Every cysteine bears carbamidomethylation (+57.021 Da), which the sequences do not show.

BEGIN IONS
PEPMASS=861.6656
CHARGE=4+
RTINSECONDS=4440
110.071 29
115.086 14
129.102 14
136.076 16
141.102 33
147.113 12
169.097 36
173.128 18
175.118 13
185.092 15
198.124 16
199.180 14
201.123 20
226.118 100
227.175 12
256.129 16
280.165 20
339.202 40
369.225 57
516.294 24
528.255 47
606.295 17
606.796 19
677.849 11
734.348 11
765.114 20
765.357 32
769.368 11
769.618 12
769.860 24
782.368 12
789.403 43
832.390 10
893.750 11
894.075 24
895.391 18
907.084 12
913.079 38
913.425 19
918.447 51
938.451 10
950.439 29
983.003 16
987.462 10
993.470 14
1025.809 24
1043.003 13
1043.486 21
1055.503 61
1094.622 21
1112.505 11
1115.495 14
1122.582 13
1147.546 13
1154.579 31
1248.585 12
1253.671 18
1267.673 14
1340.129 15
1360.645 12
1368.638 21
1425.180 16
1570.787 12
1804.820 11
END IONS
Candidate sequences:
- LSPAPQLGPSSDAHTSYYSESLVHESWFPPR via the M+1 peak (confidence 90%)
PTMs: none; Monoisotopic mass: 3441.6266 Da; Intensity explained: 62%; Cleavages seen: 16 of 30; Taxon: Homo sapiens; Observed mass: 3442.633 Da (M+1 peak)
Annotated peaks: 175.118 y1, 369.225 y3, 516.294 y4, 789.403 y6, 918.447 y7, 1055.503 y8, 528.255 y8²⁺, 1154.579 y9, 1267.673 y10, 677.849 y11²⁺, 1570.787 y13, 1043.003 y17²⁺, 832.390 y21³⁺, 1340.129 y23²⁺, 893.750 y23³⁺, 1368.638 y24²⁺, 1425.180 y25²⁺, 950.439 y25³⁺, 201.123 b2, 280.165 b3-H2O, 765.357 b16-NH3²⁺, 173.128 a2, 141.102 internal PA-CO, 169.097 internal PA, 185.092 internal SP, 198.124 internal PQ-CO, 226.118 internal PQ, 256.129 internal SPA, 339.202 internal PQL, 110.071 imm. H, 136.076 imm. Y

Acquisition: Species of origin: Homo sapiens. The sample: clinical group: histologically normal; time: adult; material: CD8+ T cells; extract: SDS-PAGE gel protein fractionation; method: gel fractionation, LTQ Orbitrap Elite; fraction: 11. Proteins were digested with trypsin. How were the ions fragmented? By HCD.